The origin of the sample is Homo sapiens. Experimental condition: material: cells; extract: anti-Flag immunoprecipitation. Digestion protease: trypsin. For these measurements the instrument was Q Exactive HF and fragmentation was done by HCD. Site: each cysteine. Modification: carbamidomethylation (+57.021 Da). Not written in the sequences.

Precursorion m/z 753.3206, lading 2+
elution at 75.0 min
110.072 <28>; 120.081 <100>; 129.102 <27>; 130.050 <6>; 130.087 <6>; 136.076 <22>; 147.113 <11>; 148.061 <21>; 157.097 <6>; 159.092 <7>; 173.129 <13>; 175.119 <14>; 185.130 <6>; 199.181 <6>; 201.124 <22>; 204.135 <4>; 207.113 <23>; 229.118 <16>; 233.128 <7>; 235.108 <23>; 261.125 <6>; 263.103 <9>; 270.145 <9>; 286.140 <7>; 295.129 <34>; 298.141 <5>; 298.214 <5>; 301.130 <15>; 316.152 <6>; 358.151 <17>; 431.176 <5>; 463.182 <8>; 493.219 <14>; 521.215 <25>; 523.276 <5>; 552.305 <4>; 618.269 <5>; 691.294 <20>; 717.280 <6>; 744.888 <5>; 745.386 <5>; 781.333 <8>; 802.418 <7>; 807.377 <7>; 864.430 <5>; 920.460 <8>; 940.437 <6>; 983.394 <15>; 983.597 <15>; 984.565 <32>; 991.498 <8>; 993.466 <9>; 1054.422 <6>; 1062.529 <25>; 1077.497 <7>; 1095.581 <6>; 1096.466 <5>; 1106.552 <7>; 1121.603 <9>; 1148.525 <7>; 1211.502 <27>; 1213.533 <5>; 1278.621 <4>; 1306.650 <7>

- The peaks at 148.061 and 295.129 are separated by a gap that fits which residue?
  With a residue mass of 147.068, phenylalanine (F) matches the gap of 147.068.

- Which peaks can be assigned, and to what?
  148.061: y1 | 295.129: y2 | 301.130: b2 | 358.151: b3 | 521.215: b4 | 618.269: b5 | 781.333: b6 | 983.394: b8 | 1096.466: b9 | 1211.502: b10 | 130.050: y1-H2O | 493.219: a4 | 201.124: internal DL-CO | 229.118: internal DL | 233.128: internal YP-CO | 235.108: internal DF-CO | 261.125: internal YP | 263.103: internal DF | 298.141: internal SDL-H2O | 316.152: internal SDL | 431.176: internal SDLD | 463.182: internal PYSD | 691.294: internal PYSDLD | 110.072: Imm-H | 120.081: Imm-F | 136.076: Imm-Y

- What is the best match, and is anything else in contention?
  YHGYPYSDLDFE (99%)

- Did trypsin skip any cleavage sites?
  Missed sites: 0.

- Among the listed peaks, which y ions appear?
  y1 and y2.